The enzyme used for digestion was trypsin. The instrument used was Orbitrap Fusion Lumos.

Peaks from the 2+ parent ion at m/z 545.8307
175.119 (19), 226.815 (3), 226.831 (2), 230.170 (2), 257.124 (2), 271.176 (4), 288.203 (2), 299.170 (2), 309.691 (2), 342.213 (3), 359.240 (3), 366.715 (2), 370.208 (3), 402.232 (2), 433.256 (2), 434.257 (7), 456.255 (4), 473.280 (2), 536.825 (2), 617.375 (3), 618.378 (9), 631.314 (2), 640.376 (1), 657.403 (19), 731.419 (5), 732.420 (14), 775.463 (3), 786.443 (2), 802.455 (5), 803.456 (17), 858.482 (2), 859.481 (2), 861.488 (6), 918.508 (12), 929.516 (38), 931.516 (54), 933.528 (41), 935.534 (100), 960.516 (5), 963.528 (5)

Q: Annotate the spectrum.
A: 175.12 = y1 +R, 288.20 = y2 +I, 359.24 = y3 +A, 473.28 = y4 +N, 657.40 = y6 +LA, 434.26 = b1 +[TMTpro]-E, 618.38 = b3 +LA, 732.42 = b4 +N, 803.46 = b5 +A, 271.18 = y2-NH3, 342.21 = y3-NH3, 456.26 = y4-NH3, 640.38 = y6-NH3, 775.46 = a5, 536.83 = precursor-H2O^2, 257.12 = ANA internal, 299.17 = LAN internal, 370.21 = LANA internal

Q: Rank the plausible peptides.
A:
1) [TMTpro]-ELANAIR (confidence 98%)

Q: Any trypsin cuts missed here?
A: Missed sites: 0.

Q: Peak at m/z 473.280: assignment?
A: Peak m/z 473.280 -> y4: the last 4 residues (NAIR), charge 1+.

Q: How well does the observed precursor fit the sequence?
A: The m/z calculates to 545.8306, so the error is +0.1 ppm.